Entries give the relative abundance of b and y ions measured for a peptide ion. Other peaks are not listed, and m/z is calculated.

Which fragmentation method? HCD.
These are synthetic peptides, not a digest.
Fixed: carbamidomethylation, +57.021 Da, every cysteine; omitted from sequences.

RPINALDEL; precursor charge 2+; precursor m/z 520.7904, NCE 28
909.48   71 = b8
780.44   100 = b7
665.41   70 = b6
552.33   49 = b5
489.26   2 = y4
481.29   15 = b4
455.24   10 = b8²⁺
390.72   18 = b7²⁺
376.17   6 = y3
367.25   11 = b3
333.21   5 = b6²⁺
276.67   10 = b5²⁺
261.14   8 = y2
254.16   5 = b2
132.10   39 = y1

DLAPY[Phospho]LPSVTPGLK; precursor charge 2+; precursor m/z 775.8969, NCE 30
1251.64   11 = y11
1154.59   4 = y10
911.56   6 = y9
798.47   21 = y8
701.42   1 = y7
661.84   10 = y12²⁺
626.32   100 = y11²⁺
614.39   1 = y6
515.32   4 = y5
414.27   14 = y4
300.16   2 = b3
229.12   11 = b2
147.11   2 = y1

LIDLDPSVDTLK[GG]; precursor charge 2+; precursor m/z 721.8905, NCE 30
1216.61   29 = y10
1101.58   10 = y9
1069.54   3 = b10
988.49   23 = y8
873.47   100 = y7
776.41   4 = y6
689.38   8 = y5
590.31   23 = y4
570.31   20 = b5
475.29   14 = y3
455.29   5 = b4
374.24   21 = y2
342.20   67 = b3
261.16   51 = y1
227.18   43 = b2

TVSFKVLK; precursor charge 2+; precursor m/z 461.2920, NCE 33
820.53   6 = y7
775.47   2 = b7
721.46   100 = y6
662.39   4 = b6
634.43   8 = y5
487.36   10 = y4
410.77   6 = y7²⁺
361.23   8 = y6²⁺
359.27   15 = y3
317.72   2 = y5²⁺
288.16   3 = b3
260.20   8 = y2
201.12   30 = b2
147.11   11 = y1

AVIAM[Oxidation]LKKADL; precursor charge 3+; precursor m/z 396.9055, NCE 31
905.51   14 = y8
834.48   9 = y7
687.44   19 = y6
574.36   16 = y5
559.34   4 = y10²⁺
509.80   58 = y9²⁺
453.26   100 = y8²⁺
446.26   19 = y4
417.74   26 = y7²⁺
284.20   3 = b3
247.13   12 = y2
171.11   28 = b2
132.10   9 = y1

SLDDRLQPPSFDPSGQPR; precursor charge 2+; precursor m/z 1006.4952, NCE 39
1371.65   19 = b12
1184.57   10 = y11
1087.52   3 = y10
990.46   2 = y9
925.47   2 = b8
848.92   5 = y15²⁺
828.42   9 = b7
791.41   4 = y14²⁺
700.36   3 = b6
641.34   100 = y6
592.79   3 = y11²⁺
587.28   9 = b5
457.25   2 = y4
431.18   1 = b4
316.15   2 = b3
272.17   8 = y2
201.12   3 = b2
175.12   5 = y1

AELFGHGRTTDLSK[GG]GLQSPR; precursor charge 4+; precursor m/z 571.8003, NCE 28
986.54   6 = y8
986.01   2 = y17²⁺
912.48   8 = y16²⁺
899.47   7 = b16²⁺
883.97   3 = y15²⁺
842.92   9 = b15²⁺
815.44   12 = y14²⁺
814.41   10 = b14²⁺
786.93   2 = y13²⁺
738.39   11 = y19³⁺
695.37   100 = y18³⁺
693.34   22 = b13²⁺
658.35   59 = y11²⁺
657.68   78 = y17³⁺
657.37   75 = y6
655.32   6 = b6
649.83   14 = b12²⁺
642.67   5 = b17³⁺
608.65   40 = y16³⁺
600.35   22 = y5
599.98   9 = b16³⁺
593.29   19 = b11²⁺
589.65   19 = y15³⁺
562.28   5 = b15³⁺
550.31   6 = y9²⁺
543.96   4 = y14³⁺
543.28   26 = b14³⁺
535.77   2 = b10²⁺
518.26   5 = b5
493.77   15 = y8²⁺
487.26   68 = y4
461.24   2 = b4
450.26   11 = y7²⁺
434.72   2 = b8²⁺
359.20   39 = y3
329.19   2 = y6²⁺
314.17   19 = b3
300.68   2 = y5²⁺
272.17   12 = y2
244.13   3 = y4²⁺
201.09   59 = b2
175.12   4 = y1

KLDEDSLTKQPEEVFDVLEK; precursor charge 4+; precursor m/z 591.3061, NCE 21
1332.67   2 = y11
1030.54   2 = b9
978.51   17 = y8
937.95   3 = b16²⁺
902.45   4 = b8
849.47   16 = y7
837.95   3 = y14²⁺
806.91   40 = b14²⁺
801.40   9 = b7
781.41   42 = y13²⁺
757.37   100 = b13²⁺
750.40   79 = y6
730.89   6 = y12²⁺
707.68   3 = y18³⁺
696.36   2 = b18³⁺
692.85   23 = b12²⁺
688.31   24 = b6
603.33   30 = y5
602.81   3 = y10²⁺
601.28   8 = b5
587.30   18 = b15³⁺
579.80   10 = b10²⁺
538.27   2 = b14³⁺
521.28   4 = y13³⁺
505.25   8 = b13³⁺
489.76   2 = y8²⁺
488.31   7 = y4
462.24   6 = b12³⁺
451.73   2 = b8²⁺
425.24   14 = y7²⁺
401.20   3 = b7²⁺
389.24   5 = y3
375.71   28 = y6²⁺
276.16   4 = y2
147.11   5 = y1

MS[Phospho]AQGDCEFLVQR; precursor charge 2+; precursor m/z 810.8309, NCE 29
1322.62   6 = y11
1251.58   20 = y10
1123.52   100 = y9
1066.50   24 = y8
951.47   46 = y7
791.44   20 = y6
662.40   23 = y5
626.29   12 = y10²⁺
515.33   29 = y4
498.14   5 = b4
402.25   41 = y3
303.18   43 = y2
299.05   4 = b2
175.12   16 = y1

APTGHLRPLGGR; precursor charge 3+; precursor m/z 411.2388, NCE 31
580.84   21 = y11²⁺
532.31   100 = y10²⁺
499.30   12 = y5
481.79   41 = y9²⁺
453.28   9 = y8²⁺
384.75   8 = y7²⁺
328.20   2 = y6²⁺
289.16   2 = y3
175.12   3 = y1
169.10   4 = b2

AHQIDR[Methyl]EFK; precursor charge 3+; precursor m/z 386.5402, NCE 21
708.37   4 = y5
565.27   3 = b5
543.79   30 = y8²⁺
506.25   19 = b8²⁺
475.26   100 = y7²⁺
432.72   48 = b7²⁺
411.23   16 = y6²⁺
368.20   4 = b6²⁺
337.16   7 = b3
297.17   16 = y4²⁺
294.18   25 = y2
209.10   61 = b2
147.11   7 = y1

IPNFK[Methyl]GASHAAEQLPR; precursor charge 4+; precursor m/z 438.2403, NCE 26
784.43   7 = y7
770.40   2 = y14²⁺
713.39   12 = y6
683.35   2 = b13²⁺
642.36   6 = y5
619.32   1 = b12²⁺
568.79   1 = y11²⁺
546.29   100 = y15³⁺
540.28   4 = y10²⁺
519.28   1 = b10²⁺
513.94   5 = y14³⁺
513.31   4 = y4
461.25   1 = y8²⁺
413.22   9 = b12³⁺
385.26   2 = y3
272.17   4 = y2